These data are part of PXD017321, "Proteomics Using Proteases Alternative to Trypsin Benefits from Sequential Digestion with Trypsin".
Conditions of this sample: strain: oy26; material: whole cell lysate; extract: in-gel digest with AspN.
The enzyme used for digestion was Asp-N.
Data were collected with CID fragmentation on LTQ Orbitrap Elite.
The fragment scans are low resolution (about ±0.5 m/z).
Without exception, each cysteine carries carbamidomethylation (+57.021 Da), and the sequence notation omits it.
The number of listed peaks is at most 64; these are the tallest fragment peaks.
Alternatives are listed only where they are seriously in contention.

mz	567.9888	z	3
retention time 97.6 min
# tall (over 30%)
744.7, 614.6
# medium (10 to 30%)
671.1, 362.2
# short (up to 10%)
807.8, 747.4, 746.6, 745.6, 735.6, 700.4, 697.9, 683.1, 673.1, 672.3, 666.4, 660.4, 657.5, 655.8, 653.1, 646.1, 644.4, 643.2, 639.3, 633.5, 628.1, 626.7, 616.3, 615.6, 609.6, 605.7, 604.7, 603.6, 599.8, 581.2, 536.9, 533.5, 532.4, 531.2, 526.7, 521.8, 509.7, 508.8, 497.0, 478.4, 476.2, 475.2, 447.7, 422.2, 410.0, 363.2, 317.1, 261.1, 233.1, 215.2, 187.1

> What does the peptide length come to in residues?
Its length is 15 residues.

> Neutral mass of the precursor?
1700.945 Da = 3 × (m/z − 1.00728).

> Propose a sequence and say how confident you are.
DVFLPNRISELKLSA, probability 99%

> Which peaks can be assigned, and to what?
744.7 -> y13++, 614.6 -> y11++, 671.1 -> y12++, 362.2 -> b3, 475.2 -> b4, 187.1 -> a2, 215.2 -> b2, 447.7 -> y12+++, 747.4 -> y7, 410.0 -> y11+++, 521.8 -> b9++, 363.2 -> b3 13C, 476.2 -> b4 13C